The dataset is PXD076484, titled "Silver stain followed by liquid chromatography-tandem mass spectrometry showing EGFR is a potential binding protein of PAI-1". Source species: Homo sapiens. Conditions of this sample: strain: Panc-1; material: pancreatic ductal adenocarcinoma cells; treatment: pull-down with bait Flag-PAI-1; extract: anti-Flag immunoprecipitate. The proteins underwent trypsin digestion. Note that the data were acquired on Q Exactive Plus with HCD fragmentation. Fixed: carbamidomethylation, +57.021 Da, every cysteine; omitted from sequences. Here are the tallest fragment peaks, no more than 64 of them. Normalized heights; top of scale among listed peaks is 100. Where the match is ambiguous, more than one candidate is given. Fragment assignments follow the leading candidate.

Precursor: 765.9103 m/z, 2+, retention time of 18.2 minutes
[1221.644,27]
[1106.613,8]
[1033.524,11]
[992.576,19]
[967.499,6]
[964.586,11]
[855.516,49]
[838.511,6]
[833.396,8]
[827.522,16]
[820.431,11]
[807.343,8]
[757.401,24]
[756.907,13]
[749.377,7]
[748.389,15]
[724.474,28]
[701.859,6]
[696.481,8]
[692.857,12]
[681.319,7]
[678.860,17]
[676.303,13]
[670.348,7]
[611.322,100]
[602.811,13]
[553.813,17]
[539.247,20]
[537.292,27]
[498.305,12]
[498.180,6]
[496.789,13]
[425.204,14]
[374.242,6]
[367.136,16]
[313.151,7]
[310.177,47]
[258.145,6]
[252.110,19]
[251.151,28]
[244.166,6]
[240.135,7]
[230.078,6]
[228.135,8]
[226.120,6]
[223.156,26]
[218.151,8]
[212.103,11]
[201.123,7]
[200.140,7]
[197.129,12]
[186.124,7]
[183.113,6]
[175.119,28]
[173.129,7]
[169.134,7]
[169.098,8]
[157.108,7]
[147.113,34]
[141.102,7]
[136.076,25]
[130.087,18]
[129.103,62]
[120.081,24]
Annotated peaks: 129.10 is y1-18, 130.09 is y1-17, 136.08 is imm Y, 147.11 is y1, 230.08 is ND internal, 252.11 is HN internal, 310.18 is y2, 367.14 is HND internal, 425.20 is y3, 496.79 is b8^2, 498.18 is MHND internal, 498.31 is b4, 539.25 is y4, 553.81 is b9^2, 602.81 is b10-17^2, 611.32 is b10^2, 676.30 is y5, 678.86 is y11-18^2, 692.86 is b11^2, 696.48 is a6, 724.47 is b6, 756.91 is precursor-18^2, 757.40 is precursor-17^2, 807.34 is y6, 827.52 is a7, 855.52 is b7, 992.58 is b8, 1033.52 is y8, 1106.61 is b9, 1221.64 is b10
Rank 1: RLVELLMHNDYK
Reliability: confident
Competing matches: n/a
Modified residues: none | Molecular formula: C68H111N19O19S | Monoisotopic mass: 1529.8024 Da | Error: +2.4 ppm | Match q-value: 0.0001 | Observed mass: 1529.806 Da